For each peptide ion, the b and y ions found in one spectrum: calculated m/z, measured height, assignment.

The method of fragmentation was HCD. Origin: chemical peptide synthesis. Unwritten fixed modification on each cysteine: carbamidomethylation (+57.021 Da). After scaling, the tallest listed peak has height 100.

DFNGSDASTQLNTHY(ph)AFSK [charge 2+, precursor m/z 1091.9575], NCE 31
147.113[15] "y1"
234.145[83] "y2"
377.146[22] "b3"
381.213[24] "y3"
434.167[24] "b4"
452.250[77] "y4"
695.280[90] "y5"
707.263[29] "b7"
774.348[27] "y13++"
832.339[66] "y6"
903.888[54] "y16++"
933.387[27] "y7"
1034.444[21] "y18++"
1047.430[100] "y8"
1160.514[88] "y9"
1389.620[57] "y11"
1476.652[70] "y12"
1547.689[25] "y13"

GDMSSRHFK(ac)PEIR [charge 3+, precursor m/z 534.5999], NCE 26
173.056[4] "b2"
175.119[3] "y1"
257.653[7] "y4++"
288.203[35] "y2"
386.164[10] "b7++"
416.240[14] "y6++"
459.698[13] "b8++"
484.769[7] "y7++"
514.298[68] "y4"
544.751[67] "b9++"
606.336[27] "y9++"
634.261[3] "b6"
649.852[100] "y10++"
657.798[43] "b11++"
684.404[14] "y5"
715.372[54] "y11++"
771.320[21] "b7"
918.389[3] "b8"
1088.494[3] "b9"

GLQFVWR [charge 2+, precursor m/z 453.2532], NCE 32
171.113[29] "b2"
175.119[32] "y1"
299.171[12] "b3"
361.198[54] "y2"
446.240[2] "b4"
460.267[43] "y3"
607.335[100] "y4"
735.394[68] "y5"